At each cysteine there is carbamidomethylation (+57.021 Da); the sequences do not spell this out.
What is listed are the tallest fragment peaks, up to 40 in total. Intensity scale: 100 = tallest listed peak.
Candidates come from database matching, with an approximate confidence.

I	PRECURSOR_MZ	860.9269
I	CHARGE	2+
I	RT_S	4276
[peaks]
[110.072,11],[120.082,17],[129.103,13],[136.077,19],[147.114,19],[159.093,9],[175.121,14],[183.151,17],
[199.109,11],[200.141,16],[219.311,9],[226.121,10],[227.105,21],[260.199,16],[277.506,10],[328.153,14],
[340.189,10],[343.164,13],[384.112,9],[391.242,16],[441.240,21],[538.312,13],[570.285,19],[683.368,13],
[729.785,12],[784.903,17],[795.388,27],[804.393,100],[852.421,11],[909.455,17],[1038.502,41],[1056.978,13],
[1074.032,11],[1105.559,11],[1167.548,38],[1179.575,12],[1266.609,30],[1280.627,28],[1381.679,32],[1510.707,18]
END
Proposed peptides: {"IPETLEEDQQFMLK": "99%"}
Theoretical neutral mass: 1719.8389 Da | Precursor mass error: +0.2 ppm | Intensity explained: 70% | Precursor neutral mass: 1719.839 Da | Residues the ladder does not order: D8-Q10
Ion assignments:
y1 147.114
y2 260.199
y3 391.242
y4 538.312
y7 909.455
y8 1038.502
y9 1167.548
y10 1280.627
y11 1381.679
y12 1510.707
y13++ 804.393
b3 340.189
b4 441.240
b6 683.368
y1-H2O 129.103
y13-H2O++ 795.388
a2 183.151
precursor-NH3++ 852.421
internal PE-CO 199.109
internal PE 227.105
internal PET 328.153
internal PETLE 570.285
Imm-F 120.082

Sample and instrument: The sample analysed here came from Homo sapiens. Sample conditions: strain: HEK293T; material: cells. Cleaved with trypsin. The instrument was Orbitrap Fusion Lumos.